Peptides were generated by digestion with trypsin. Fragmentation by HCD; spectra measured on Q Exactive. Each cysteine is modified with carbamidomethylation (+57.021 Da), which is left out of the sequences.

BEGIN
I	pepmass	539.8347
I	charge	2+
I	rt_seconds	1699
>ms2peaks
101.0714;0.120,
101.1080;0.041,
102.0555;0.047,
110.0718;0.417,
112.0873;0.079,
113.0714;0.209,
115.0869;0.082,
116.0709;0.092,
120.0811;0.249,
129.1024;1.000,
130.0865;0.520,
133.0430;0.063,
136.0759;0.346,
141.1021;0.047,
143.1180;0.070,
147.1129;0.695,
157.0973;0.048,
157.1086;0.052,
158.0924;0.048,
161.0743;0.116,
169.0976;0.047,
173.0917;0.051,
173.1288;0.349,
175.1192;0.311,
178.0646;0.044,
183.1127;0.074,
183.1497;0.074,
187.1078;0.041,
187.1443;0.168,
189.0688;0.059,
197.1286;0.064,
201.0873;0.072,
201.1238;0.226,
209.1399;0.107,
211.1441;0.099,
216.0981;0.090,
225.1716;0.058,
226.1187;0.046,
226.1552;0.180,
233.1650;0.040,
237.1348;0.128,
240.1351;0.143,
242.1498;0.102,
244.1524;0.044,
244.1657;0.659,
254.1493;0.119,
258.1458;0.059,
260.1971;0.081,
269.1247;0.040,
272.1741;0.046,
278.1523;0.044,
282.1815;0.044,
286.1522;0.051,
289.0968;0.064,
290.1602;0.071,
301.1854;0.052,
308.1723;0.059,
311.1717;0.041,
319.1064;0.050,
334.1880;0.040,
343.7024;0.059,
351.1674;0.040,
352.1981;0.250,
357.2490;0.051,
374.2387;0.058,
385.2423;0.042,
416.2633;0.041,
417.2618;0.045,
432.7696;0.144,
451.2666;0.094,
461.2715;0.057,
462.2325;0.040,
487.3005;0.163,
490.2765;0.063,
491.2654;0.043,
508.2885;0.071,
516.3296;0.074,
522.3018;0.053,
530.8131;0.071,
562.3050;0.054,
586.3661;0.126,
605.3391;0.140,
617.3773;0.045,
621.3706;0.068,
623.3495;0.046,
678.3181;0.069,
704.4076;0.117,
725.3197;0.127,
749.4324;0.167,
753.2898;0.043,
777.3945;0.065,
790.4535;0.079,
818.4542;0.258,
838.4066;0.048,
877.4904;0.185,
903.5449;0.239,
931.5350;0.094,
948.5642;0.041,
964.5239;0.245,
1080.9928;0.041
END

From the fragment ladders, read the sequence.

The precursor is at m/z 539.8347, its charge is 2+, and its neutral mass is 1077.655 Da.

The y-ion series, read from the C-terminus, with a start of 19.018 (water plus a proton):
y1 147.1129: +128.0951 = K
y2 244.1657: +97.0528 = P
y3 357.2490: +113.0833 = L/I
Subtract the last y ion from the whole peptide (MH+): 721.41 = a gap of unknown composition

b ions, from the N-terminus, starting at a proton (1.007):
b? 352.1981: +351.1908 = a gap of unknown composition
b? 451.2666: +99.0685 = V
b? 522.3018: +71.0352 = A
b? 623.3495: +101.0477 = T

From b 623.3495, y 357.2490 and the neutral mass: 99.07 = V

These singly charged ions give only part of the sequence: [351.1908]VATVLPK. L = Leu or Ile.

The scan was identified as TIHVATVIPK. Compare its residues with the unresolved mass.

The gap of 351.1908 is TIH, calculated 351.191.
The peptide's calculated mass is 1077.655 Da.

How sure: firm, 99%
Peak annotations: immonium K (101.1080), immonium H (110.0718), y1-18 (129.1024), y1-17 (130.0865), y1 (147.1129), a2 (187.1443), b2-18 (197.1286), y2-18 (226.1552), y2 (244.1657), internal HVA (308.1723), b3-18 (334.1880), b3 (352.1981), y3 (357.2490), internal ATVI (385.2423), y8(2+) (432.7696), b4 (451.2666), b5 (522.3018), b6-18 (605.3391), b6 (623.3495), b7-18 (704.4076)
Another precursor seems to contribute: ISGAYVAIQR, 2+, precursor 539.31. Ions: y1 (175.1192), b2 (201.1238), b3 (258.1458), y3 (416.2633), y4 (487.3005), y5 (586.3661), y6 (749.4324), y8 (877.4904), y9 (964.5239)